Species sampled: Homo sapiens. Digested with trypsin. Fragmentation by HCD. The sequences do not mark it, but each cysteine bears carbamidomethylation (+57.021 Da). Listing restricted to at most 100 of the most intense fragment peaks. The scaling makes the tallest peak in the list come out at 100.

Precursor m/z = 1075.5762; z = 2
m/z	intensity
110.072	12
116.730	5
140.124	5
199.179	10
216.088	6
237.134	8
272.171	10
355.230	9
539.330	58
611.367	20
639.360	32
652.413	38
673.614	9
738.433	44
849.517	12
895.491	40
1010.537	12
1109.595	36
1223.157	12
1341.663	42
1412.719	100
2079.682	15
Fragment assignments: 272.171 y2, 539.330 y5, 652.413 y6, 895.491 y8, 1109.595 y10, 1412.719 y13, 355.230 b3, 639.360 b5, 738.433 b6, 199.179 a2, 611.367 a5, 237.134 internal HV, 110.072 imm. H
Leading candidate: LLQFHVATMVDNELPGLPR, 0.99
Modified residues: none
Elemental formula: C97H156N26O27S
Calculated mass: 2149.1354 Da
Precursor mass error: +1.1 ppm
Explained intensity: 78%
Cleavages seen: 8 of 18
Taxon: Homo sapiens
Observed mass: 2149.138 Da